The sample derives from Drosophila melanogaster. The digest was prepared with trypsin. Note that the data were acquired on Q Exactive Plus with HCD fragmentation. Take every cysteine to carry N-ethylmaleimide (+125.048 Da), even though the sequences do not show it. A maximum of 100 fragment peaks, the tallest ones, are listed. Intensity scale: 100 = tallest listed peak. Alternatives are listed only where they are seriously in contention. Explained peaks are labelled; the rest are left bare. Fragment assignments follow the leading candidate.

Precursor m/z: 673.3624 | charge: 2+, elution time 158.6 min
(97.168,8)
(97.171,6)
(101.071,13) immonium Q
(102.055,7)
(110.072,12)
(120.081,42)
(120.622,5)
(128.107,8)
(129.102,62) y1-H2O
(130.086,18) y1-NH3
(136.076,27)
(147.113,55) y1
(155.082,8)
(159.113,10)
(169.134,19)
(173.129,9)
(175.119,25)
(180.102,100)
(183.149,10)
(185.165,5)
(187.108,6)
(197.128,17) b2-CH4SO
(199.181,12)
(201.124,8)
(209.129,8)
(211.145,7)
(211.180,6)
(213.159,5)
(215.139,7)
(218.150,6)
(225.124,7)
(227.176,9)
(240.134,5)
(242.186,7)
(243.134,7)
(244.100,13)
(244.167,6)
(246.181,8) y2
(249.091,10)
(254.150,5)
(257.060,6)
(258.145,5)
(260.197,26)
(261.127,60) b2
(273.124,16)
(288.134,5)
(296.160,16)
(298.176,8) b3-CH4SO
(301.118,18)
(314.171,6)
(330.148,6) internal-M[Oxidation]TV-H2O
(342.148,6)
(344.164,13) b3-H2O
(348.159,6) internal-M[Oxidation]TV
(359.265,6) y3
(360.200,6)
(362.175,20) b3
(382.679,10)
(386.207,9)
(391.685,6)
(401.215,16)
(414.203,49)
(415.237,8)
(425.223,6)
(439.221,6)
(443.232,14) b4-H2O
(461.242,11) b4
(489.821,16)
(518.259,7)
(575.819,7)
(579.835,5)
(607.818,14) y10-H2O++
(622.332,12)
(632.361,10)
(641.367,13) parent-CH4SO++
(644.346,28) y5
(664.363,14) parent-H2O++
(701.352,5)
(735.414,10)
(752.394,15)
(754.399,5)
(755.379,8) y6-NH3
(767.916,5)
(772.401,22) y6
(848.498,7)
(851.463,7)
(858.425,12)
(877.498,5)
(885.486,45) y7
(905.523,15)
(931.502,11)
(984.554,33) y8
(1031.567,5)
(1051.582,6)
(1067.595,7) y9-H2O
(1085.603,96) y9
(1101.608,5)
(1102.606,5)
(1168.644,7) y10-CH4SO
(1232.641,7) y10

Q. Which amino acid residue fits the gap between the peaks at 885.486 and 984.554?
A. Observed 99.068, residue mass 99.068, matched to valine (V).

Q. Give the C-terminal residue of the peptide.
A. Lysine (K)

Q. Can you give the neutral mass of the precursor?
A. The calculation (m/z − 1.00728) × 2 returns 1344.710 Da.

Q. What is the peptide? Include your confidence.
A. IM[Oxidation]TVLQGCLVK 99%